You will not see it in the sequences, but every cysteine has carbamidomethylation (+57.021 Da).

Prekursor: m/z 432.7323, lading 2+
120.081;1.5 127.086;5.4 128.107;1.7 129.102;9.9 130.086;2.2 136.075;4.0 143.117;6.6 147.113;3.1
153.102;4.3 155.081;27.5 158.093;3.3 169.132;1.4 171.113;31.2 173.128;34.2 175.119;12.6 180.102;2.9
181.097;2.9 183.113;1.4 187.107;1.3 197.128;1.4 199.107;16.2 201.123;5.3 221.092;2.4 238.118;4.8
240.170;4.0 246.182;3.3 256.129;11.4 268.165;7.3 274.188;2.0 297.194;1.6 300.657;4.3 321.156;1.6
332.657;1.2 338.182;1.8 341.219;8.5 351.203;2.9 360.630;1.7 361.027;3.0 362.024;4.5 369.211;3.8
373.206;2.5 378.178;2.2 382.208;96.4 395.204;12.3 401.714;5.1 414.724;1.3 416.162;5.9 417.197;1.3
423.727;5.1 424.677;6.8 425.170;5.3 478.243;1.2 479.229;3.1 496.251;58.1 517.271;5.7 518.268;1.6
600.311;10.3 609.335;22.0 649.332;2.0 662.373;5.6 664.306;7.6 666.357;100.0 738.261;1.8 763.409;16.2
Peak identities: 127.086 internal-PG-CO; 136.075 Y immonium; 155.081 internal-PG; 158.093 y1-NH3; 171.113 a2; 175.119 y1; 181.097 b2-H2O; 199.107 b2; 221.092 internal-GY; 238.118 b3-H2O; 256.129 b3; 268.165 internal-PGI; 321.156 y2-NH3; 338.182 y2; 341.219 a4; 351.203 b4-H2O; 369.211 b4; 373.206 y7-H2O++; 378.178 y3-NH3; 382.208 y7++; 395.204 y3; 423.727 p-H2O++; 478.243 y4-H2O; 479.229 y4-NH3; 496.251 y4; 609.335 y5; 649.332 y6-NH3; 666.357 y6; 763.409 y7
Peptide: TPGITGYR (99%)
Monoisotopic mass: 863.4501 Da
Intensity explained: 74%
Cleavages seen: 7 of 7
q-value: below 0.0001
Source protein: Fibronectin (fn1b, A0A8C4NUH6)
Location: 1199-1206
Protein's organism: Dicentrarchus labrax
Stretches of unproven order: none

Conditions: The material is from Dicentrarchus labrax. Conditions of this sample: material: blood serum. The proteins underwent trypsin digestion. Instrument: Orbitrap Exploris 480.